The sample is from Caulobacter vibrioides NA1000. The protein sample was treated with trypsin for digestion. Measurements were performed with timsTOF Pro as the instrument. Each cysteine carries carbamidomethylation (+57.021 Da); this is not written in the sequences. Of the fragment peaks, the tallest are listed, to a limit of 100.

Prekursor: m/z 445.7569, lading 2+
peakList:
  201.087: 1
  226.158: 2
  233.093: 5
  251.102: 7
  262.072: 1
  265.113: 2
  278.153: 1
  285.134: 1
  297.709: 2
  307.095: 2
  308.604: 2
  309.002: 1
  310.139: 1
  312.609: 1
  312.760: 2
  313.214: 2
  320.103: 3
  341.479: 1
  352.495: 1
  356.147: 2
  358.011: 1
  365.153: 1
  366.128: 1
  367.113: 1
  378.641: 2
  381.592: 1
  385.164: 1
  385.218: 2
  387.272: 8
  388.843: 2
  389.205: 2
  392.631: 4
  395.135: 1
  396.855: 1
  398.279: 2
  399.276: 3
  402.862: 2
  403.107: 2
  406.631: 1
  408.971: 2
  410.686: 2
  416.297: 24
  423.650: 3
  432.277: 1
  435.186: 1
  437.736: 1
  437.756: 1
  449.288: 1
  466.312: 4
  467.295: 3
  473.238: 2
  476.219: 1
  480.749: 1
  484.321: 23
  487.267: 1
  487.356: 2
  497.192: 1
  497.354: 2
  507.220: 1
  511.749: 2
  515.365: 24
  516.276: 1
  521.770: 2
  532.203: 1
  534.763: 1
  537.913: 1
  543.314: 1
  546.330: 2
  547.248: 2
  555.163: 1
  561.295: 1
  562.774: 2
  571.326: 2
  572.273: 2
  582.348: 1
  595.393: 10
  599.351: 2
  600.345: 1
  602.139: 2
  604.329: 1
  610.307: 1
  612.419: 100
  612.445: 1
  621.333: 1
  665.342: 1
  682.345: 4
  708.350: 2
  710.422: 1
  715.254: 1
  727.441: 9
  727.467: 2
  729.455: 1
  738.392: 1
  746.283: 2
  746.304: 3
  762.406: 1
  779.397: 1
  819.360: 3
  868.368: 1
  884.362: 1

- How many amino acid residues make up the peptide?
  Number of residues: 7.

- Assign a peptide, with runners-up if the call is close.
  YDPVIRK [0.90]

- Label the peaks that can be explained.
  y5 (612.419); y4 (515.365); y3 (416.297); y5-NH3 (595.393); y6 (727.441); a2 (251.102); internal PVIR (466.312); y3-NH3 (399.276); y4-H2O (497.354); y6-NH3 (710.422)

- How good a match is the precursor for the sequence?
  Theoretical m/z 445.7584; mass error -3.3 ppm.

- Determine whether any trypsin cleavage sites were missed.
  1: after R6.

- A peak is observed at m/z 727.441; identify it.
  Ion: y6. m/z: 727.441. Corresponds to the last 6 residues (DPVIRK), charge 1+.

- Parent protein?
  Large ribosomal subunit protein bL33 (rpmG, B8GZL9), residues 39 to 45.